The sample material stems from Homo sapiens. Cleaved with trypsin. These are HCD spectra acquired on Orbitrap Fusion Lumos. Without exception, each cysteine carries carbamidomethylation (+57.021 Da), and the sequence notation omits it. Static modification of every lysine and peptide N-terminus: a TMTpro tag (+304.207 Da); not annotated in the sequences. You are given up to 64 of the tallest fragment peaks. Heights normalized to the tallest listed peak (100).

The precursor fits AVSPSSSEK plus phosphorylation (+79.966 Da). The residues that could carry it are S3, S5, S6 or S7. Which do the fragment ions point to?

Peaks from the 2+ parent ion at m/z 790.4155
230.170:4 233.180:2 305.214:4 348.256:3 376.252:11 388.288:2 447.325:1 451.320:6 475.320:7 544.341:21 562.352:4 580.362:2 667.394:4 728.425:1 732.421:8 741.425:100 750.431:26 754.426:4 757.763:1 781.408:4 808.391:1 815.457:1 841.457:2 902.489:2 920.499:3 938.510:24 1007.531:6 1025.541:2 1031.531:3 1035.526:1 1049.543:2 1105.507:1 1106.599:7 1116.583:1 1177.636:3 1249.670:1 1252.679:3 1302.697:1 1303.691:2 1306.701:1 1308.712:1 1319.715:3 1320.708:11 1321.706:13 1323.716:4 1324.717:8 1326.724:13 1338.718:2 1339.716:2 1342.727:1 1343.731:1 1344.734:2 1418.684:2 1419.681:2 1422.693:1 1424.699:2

Position of the modification: S3. Written out: AVS(ph)PSSSEK. Localization to S3 is in line with y5 at 841.457 and y6 at 938.510; localization to S5 is not. Modification at S3 explains y4 at 754.426, y5 at 841.457 and y6 at 938.510; modification at S6 does not. The modification must be on S3, not on S7, to fit y3 at 667.394, y4 at 754.426 and y6 at 938.510.

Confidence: near certain, 99%
Peak assignments: {"y1 +K": 451.320, "y2 +E": 580.362, "y3 +S": 667.394, "y4 +S": 754.426, "y5 +S": 841.457, "y6 +P": 938.510, "y7 +S(ph)": 1105.507, "b1 +A": 376.252, "b2 +V": 475.320, "y2-H2O": 562.352, "y6-H2O": 920.499, "y7-H3PO4": 1007.531, "y8-H3PO4": 1106.599, "b3-H3PO4": 544.341, "b5-H3PO4": 728.425, "b5-H2O": 808.391, "b6-H3PO4": 815.457, "b7-H3PO4": 902.489, "b8-H3PO4": 1031.531, "a1": 348.256, "a2": 447.325, "precursor-H3PO4^2": 741.425, "precursor-H2O^2": 781.408, "tag ion": 305.214}